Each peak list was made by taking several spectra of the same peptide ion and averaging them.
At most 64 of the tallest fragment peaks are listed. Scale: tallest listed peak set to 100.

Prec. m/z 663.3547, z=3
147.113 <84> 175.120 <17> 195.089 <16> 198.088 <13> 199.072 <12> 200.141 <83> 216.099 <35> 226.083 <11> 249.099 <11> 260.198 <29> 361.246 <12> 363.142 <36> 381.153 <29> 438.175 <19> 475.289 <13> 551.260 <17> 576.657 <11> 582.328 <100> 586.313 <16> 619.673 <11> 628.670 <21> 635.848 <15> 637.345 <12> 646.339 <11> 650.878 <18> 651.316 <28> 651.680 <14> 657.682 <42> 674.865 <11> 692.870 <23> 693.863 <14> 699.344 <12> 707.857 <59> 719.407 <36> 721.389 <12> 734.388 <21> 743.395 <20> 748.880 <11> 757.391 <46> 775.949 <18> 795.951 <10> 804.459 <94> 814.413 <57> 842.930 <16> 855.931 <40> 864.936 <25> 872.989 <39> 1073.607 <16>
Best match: NEHGLHARPGTMLVNTIK
Certainty: 99%
Mods: none
Formula: C85H142N28O25S
Theoretical neutral mass: 1987.0422 Da
Matched intensity: 72%
Peak labels: 147.113 = y1, 195.089 = internal-HG, 216.099 = a2, 226.083 = b2-H2O, 260.198 = y2, 361.246 = y3, 363.142 = b3-H2O, 381.153 = b3, 438.175 = b4, 475.289 = y4, 551.260 = b5, 582.328 = y16+++, 650.878 = y12++, 651.316 = b12++, 657.682 = parent-NH3+++, 699.344 = b13-NH3++, 707.857 = b13++, 719.407 = y13++, 748.880 = b14-NH3++, 757.391 = b14++, 775.949 = y14++, 795.951 = y15-NH3++, 804.459 = y15++, 814.413 = b15++, 855.931 = b16-H2O++, 864.936 = b16++, 872.989 = y16++, 1073.607 = y10

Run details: Source species: Escherichia coli. Fragmentation mode: HCD.